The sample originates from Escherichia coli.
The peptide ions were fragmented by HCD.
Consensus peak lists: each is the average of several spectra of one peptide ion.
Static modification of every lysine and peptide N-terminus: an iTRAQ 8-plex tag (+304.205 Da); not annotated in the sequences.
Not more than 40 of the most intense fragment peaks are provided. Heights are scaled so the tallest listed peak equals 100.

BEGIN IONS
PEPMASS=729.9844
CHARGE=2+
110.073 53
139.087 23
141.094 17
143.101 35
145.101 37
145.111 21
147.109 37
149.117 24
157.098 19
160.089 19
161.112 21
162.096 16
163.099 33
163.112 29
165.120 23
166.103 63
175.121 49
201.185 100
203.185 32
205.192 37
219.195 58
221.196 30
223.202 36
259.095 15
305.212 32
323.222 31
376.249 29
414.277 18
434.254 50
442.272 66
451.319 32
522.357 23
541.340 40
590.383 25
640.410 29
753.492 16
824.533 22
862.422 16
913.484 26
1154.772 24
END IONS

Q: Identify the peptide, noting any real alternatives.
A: HVVLAIAK, probability 0.99

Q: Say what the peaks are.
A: y1 +K 451.319 | y2 +A 522.357 | b1 +H 442.272 | b2 +V 541.340 | b3 +V 640.410 | b4 +L 753.492 | b5 +A 824.533 | a1 414.277 | imm(H) 110.073 | cleaved tag 305.212

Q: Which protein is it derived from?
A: N-acetylmuramoyl-L-alanine amidase AmiA (amiA, P36548), residues 82 to 89.

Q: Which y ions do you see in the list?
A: y1 and y2.

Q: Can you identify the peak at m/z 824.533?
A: It is b5 at m/z 824.533: the first 5 residues (HVVLA), charge 1+.